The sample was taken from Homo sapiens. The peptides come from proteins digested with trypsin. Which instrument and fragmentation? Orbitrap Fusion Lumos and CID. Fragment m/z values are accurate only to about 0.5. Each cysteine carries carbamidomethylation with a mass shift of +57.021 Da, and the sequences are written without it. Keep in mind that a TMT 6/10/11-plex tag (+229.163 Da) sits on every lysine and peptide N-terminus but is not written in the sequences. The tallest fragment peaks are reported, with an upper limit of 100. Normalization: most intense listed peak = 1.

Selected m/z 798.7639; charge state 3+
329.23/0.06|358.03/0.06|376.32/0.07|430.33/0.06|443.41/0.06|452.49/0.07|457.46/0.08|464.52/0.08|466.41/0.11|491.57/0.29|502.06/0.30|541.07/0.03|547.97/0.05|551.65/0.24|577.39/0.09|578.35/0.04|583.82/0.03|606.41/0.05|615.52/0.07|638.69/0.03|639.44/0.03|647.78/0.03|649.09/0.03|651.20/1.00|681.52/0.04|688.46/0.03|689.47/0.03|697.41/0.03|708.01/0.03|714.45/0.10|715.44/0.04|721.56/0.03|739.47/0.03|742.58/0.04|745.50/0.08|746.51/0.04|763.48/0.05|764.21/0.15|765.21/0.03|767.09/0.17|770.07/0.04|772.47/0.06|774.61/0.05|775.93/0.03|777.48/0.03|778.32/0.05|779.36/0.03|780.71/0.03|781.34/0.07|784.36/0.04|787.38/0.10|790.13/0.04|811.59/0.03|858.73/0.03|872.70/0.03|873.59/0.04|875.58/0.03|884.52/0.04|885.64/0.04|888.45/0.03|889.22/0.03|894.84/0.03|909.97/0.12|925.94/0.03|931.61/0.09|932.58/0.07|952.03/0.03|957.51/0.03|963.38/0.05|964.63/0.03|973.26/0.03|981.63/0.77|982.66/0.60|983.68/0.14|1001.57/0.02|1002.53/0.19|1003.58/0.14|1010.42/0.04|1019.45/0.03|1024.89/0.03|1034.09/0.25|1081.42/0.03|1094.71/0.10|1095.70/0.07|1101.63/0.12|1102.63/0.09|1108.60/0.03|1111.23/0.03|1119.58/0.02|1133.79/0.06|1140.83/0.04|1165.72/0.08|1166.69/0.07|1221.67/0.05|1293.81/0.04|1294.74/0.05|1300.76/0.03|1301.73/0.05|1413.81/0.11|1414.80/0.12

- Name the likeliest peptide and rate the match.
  {"QLGCGWAVQALPGLHFTPGR": "firm, 99%"}

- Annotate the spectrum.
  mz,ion
651.20,b10++
981.63,y9
982.66,y9 M+1
502.06,b7++
491.57,y9++
551.65,b8++
1002.53,b7
1003.58,b7 M+1
1101.63,b8
909.97,b15++
466.41,b6++
1413.81,b11
714.45,y6
1094.71,y10
931.61,b6
577.39,y5
1102.63,b8 M+1
745.50,b5
1165.72,y11
1095.70,y10 M+1
1166.69,y11 M+1
430.33,y4
329.23,y3
443.41,a2
547.97,y10++
1293.81,y12
884.52,y8
746.51,b5 M+1
715.44,y6 M+1
578.35,y5 M+1
1300.76,b10
688.46,b4